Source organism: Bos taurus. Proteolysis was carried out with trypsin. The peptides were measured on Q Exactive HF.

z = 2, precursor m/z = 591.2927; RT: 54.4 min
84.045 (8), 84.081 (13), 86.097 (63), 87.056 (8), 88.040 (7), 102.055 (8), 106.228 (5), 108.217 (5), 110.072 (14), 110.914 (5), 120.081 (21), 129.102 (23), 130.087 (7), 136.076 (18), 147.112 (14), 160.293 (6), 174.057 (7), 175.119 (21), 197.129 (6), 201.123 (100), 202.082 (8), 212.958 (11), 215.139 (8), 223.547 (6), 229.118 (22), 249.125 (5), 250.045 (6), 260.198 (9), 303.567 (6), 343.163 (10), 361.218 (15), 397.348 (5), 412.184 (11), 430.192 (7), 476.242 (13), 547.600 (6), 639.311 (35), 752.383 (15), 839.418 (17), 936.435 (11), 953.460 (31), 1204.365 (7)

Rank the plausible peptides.
DINSLYDVSR 99%

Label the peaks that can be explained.
* 86.097 = imm L/I
* 87.056 = imm N
* 88.040 = a1
* 136.076 = imm Y
* 175.119 = y1
* 201.123 = a2
* 202.082 = NS internal
* 229.118 = b2
* 343.163 = b3
* 361.218 = y3
* 412.184 = b4-H2O
* 430.192 = b4
* 476.242 = y4
* 639.311 = y5
* 752.383 = y6
* 839.418 = y7
* 936.435 = y8-NH3
* 953.460 = y8

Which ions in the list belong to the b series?
b2, b3 and b4.

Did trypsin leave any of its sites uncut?
No site was missed.

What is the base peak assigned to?
Assignment for m/z 201.123: a2, i.e. the first 2 residues (DI), charge 1+, minus CO.

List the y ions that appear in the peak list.
y1, y3, y4, y5, y6, y7 and y8.